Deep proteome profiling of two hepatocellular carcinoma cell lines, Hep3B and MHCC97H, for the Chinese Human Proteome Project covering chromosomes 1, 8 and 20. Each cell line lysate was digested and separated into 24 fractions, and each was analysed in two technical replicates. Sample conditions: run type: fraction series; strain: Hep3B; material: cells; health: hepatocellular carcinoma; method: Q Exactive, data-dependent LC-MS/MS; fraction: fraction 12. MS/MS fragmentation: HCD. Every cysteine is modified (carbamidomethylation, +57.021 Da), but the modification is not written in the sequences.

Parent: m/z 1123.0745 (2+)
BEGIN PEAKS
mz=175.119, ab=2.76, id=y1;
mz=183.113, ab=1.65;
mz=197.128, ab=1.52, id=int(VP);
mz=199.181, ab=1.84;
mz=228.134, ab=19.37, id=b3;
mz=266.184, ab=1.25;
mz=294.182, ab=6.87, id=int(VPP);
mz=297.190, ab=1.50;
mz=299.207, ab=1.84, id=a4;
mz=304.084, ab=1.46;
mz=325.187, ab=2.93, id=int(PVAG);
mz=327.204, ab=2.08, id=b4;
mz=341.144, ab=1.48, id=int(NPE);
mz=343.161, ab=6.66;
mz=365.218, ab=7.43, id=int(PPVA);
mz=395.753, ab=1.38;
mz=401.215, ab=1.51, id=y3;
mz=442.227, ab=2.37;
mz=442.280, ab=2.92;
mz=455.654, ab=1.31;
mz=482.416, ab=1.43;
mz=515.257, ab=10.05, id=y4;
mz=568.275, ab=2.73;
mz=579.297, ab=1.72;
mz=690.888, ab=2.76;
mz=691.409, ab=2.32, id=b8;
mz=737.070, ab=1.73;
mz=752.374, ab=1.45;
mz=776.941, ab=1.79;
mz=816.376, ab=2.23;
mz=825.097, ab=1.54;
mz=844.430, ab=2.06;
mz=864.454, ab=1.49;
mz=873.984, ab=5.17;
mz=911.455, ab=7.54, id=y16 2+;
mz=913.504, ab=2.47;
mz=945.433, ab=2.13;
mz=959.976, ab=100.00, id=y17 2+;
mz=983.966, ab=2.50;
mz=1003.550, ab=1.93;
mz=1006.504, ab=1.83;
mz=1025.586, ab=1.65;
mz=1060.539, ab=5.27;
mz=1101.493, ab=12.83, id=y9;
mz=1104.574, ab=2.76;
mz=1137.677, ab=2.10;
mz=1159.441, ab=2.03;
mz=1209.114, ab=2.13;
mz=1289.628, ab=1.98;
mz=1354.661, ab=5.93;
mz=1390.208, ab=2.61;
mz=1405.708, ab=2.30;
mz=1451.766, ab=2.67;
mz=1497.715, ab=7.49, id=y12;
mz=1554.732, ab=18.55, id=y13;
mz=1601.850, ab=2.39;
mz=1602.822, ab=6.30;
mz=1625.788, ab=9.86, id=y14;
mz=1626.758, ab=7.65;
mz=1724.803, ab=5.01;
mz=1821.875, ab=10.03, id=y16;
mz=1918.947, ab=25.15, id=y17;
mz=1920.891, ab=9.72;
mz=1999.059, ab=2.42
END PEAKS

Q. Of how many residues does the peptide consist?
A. It contains 21 residues.

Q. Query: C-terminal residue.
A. It is arginine (R).

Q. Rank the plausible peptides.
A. AGVVPPVAGPWLGVEWDNPER
Est. probability: 99%

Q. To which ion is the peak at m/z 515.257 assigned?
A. Peak m/z 515.257 -> y4: the last 4 residues (NPER), charge 1+.

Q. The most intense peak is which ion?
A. m/z 959.976 is identified as y17 2+, representing the last 17 residues (PPVAGPWLGVEWDNPER), charge 2+.

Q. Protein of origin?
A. Tubulin-specific chaperone E (TBCE, Q15813), residues 26 to 46.

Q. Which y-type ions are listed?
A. y1, y3, y4, y9, y12, y13, y14, y16 and y17.